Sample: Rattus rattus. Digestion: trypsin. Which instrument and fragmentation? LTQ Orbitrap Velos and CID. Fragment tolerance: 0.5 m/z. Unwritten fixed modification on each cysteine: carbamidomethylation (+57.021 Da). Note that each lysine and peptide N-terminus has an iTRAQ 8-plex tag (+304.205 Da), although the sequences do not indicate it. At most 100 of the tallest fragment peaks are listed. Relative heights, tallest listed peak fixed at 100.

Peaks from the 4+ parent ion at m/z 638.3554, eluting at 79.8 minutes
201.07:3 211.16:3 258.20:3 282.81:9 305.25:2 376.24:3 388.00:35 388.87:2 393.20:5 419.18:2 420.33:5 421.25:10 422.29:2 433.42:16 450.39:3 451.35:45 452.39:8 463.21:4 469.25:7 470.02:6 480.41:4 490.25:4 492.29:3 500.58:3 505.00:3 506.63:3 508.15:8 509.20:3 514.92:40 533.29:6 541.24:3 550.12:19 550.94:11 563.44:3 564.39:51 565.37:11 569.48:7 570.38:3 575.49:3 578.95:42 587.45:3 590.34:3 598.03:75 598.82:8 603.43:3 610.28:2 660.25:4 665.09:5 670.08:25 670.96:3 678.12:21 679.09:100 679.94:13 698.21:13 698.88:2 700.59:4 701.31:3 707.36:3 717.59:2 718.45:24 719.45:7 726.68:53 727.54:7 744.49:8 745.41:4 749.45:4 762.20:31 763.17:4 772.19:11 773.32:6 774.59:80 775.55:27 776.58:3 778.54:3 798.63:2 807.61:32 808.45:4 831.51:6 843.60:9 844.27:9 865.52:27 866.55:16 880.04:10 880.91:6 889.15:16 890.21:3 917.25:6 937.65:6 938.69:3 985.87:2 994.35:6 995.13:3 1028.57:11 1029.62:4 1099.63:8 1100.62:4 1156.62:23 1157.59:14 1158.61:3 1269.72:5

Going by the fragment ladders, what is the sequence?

Precursor at m/z 638.3554 and 4+, hence neutral mass 2549.392 Da.

From the C-terminus, the y series, with water plus one proton (19.018) as its origin:
y1 451.35: +432.33 = K(+304.21)
y2 564.39: +113.04 = L/I
y4 774.59: +210.20 = a gap consistent with L/I + P
y5 937.65: +163.06 = Y
Gap from the last y ion to MH+: 1612.75 = an open gap

For the b series, read from the N-terminus and start from a proton (1.007):
b1 420.33: +419.32 = D with the terminal +304.21
b2 533.29: +112.96 = L/I
b3 590.34: +57.05 = G
b4 718.45: +128.11 = Q
b5 865.52: +147.07 = F
b6 1028.57: +163.05 = Y
b7 1099.63: +71.06 = A
b8 1156.62: +56.99 = G
b9 1269.72: +113.10 = L/I

b 1269.72 plus y 937.65 differs from the neutral mass plus two protons by 344.04 = an open gap

Partial sequence: DLGQFYAGL[gap 344.04]Y[gap 210.20]LK. L = Leu or Ile.

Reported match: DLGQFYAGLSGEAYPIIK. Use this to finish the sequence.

- SGEA: calculated 344.133, observed 344.04
- PI: calculated 210.137, observed 210.20
Peptide mass: 2549.399 Da (calculated).

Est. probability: 99%
Ions assigned:
- 282.81: y2^2
- 388.00: y4^2
- 420.33: b1
- 433.42: y1-H2O or b5^2
- 451.35: y1
- 452.39: y1 M+1
- 514.92: b6^2
- 533.29: b2
- 564.39: y2
- 565.37: y2 M+1
- 578.95: b8^2
- 590.34: b3
- 598.03: y8^2
- 670.08: b10-H2O^2
- 679.09: b10^2
- 698.21: y10^2
- 707.36: b11^2
- 718.45: b4
- 719.45: b4 M+1
- 726.68: y11^2
- 762.20: y12^2
- 772.19: b12^2
- 774.59: y4
- 775.55: y4 M+1
- 807.61: b13^2
- 843.60: y13^2
- 865.52: b5
- 866.55: b5 M+1
- 880.04: b14-H2O^2
- 889.15: b14^2
- 937.65: y5
- 938.69: y5 M+1
- 1028.57: b6
- 1029.62: b6 M+1
- 1099.63: b7
- 1100.62: b7 M+1
- 1156.62: b8
- 1157.59: b8 M+1
- 1269.72: b9